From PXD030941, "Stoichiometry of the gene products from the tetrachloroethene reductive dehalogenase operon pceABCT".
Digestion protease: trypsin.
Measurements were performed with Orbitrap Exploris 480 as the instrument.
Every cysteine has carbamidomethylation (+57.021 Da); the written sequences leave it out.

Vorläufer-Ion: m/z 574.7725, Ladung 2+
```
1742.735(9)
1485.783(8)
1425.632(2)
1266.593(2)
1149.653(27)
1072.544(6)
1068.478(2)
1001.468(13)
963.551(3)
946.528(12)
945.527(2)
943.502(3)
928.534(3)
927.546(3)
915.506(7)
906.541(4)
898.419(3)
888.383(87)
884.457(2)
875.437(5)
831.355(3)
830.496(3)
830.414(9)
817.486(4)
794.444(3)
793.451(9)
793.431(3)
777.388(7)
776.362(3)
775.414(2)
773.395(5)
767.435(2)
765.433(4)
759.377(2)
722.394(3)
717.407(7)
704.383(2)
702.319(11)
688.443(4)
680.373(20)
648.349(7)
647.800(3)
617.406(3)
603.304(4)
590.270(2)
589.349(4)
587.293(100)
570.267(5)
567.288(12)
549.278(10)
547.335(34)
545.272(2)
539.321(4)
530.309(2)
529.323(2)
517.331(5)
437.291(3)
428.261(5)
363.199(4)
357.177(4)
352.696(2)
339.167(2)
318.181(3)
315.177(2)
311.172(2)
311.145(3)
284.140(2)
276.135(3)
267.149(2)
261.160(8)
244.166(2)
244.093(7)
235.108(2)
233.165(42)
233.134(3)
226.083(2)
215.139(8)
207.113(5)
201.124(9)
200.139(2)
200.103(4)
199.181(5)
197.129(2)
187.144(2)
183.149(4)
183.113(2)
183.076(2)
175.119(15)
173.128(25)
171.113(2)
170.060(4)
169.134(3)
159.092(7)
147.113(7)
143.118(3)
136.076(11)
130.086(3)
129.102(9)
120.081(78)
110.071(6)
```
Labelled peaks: 175.12 -> y1, 587.29 -> y4, 702.32 -> y5, 831.36 -> y6, 888.38 -> y7, 1001.47 -> y8, 261.16 -> b2, 318.18 -> b3, 570.27 -> y4-NH3, 233.17 -> a2, 143.12 -> internal LG-CO, 171.11 -> internal LG, 284.14 -> internal PW, 120.08 -> Imm-F, 159.09 -> Imm-W
Assignment: FLGEDPWER 0.99
Formula: C53H73N13O16; Backbone bonds with an ion: 6 of 8; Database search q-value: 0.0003; Order not shown by the fragments: P6-E8
Probably mixed in: HRVEVTAPLQGMILR (3+), giving 589.35 -> y5, 717.41 -> y6, 722.39 -> b6, 793.43 -> b7, 830.50 -> y7, 927.55 -> y8